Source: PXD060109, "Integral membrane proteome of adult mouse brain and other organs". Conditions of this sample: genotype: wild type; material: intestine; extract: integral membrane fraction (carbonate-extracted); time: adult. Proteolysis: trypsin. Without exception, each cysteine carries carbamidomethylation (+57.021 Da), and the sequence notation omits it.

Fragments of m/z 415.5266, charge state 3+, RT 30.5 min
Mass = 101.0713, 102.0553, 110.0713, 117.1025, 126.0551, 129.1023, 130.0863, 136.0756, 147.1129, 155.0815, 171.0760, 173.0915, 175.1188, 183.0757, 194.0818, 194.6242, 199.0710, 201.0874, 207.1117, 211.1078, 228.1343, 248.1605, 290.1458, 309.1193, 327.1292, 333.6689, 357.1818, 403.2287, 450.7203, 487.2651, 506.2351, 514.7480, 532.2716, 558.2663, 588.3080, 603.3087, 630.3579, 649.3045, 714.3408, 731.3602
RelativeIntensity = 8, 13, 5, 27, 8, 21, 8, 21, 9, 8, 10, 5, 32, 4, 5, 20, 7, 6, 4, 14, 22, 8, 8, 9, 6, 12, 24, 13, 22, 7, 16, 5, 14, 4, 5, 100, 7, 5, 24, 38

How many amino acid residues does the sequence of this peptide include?
Length: 10 residues.

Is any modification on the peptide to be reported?
No, nothing to report.

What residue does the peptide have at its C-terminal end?
R (arginine).

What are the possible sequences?
ESQAYYDGRR [99%]

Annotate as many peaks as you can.
immonium Q (101.07); a1 (102.06); immonium Y (136.08); y1 (175.12); y3^2 (194.62); b2-H2O (199.07); b3-H2O (327.13); y5^2 (333.67); y7^2 (450.72); y8-NH3^2 (506.24); y8^2 (514.75); y9^2 (558.27); y5-NH3 (649.30)

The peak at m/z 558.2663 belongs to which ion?
It is y9^2 at m/z 558.2663: the last 9 residues (SQAYYDGRR), charge 2+.

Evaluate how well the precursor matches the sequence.
Using the theoretical m/z of 415.5267, one obtains an error of -0.2 ppm.